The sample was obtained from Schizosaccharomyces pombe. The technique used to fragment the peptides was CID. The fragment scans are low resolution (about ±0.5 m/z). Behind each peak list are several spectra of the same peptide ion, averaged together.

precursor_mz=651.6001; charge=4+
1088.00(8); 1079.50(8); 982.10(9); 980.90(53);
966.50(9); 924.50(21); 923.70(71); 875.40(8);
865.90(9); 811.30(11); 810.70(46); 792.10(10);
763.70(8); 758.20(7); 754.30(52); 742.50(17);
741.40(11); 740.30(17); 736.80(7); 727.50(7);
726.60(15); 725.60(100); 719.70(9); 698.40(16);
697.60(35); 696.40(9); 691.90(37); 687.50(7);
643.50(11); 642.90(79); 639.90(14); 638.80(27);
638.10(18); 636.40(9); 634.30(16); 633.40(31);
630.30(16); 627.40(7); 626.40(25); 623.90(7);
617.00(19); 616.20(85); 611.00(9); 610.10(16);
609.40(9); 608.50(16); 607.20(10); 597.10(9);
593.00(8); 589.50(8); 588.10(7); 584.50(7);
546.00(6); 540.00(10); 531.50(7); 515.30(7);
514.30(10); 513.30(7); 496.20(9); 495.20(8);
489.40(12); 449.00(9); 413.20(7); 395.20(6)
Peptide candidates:
  QTSITINPELLESSLLHNSTIHR: almost certain
Modified residues: none
Chemical formula: C112H187N33O38
Monoisotopic mass: 2602.3715 Da
Intensity explained: 51%
Order not fixed by the main ion series: Q1-I4, E9-L10, E12-S13, L16-R23
Ions assigned: y(19)+++ (725.60), y(16)+++ (616.20), y(16)++ (923.70), y(17)++ (980.90), y(13)++ (754.30), y(14)++ or b(22)+++ (810.70), y(18)+++ (691.90), y(12)++ (697.60), b(6)-H2O (626.40), b(7)-H2O (740.30), y(8)++ (489.40), b(5)-NH3 (514.30), b(9)-H2O (966.50), y(15)++ (875.40), y(10)++ (589.50), b(4)-NH3 (413.20), y(11)-H2O++ (623.90), b(5)-H2O (513.30), y(9)++ (546.00)